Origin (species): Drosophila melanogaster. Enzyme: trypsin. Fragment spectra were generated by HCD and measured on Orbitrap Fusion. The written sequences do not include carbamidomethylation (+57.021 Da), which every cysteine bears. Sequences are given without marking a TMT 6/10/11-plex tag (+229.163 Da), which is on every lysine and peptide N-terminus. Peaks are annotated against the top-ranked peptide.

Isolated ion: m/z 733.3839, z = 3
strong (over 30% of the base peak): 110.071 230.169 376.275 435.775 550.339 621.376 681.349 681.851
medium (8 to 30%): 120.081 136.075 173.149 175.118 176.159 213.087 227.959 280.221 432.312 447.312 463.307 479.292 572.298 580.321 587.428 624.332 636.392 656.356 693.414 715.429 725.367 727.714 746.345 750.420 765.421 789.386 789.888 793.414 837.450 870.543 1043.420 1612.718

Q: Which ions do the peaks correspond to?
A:
mz,ion
230.169,cleaved tag
376.275,y1+
435.775,b4++
463.307,y2+
479.292,b5++
550.339,y3+
580.321,b7++
587.428,b1+
621.376,y4+
681.349,b9++
681.851,b9++ M+1
727.714,p-NH3+++
750.420,y5+
789.386,b11++
789.888,b11++ M+1
837.450,y6+
870.543,b4+

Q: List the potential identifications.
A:
1. KPADSSDSDSEASSK - 99%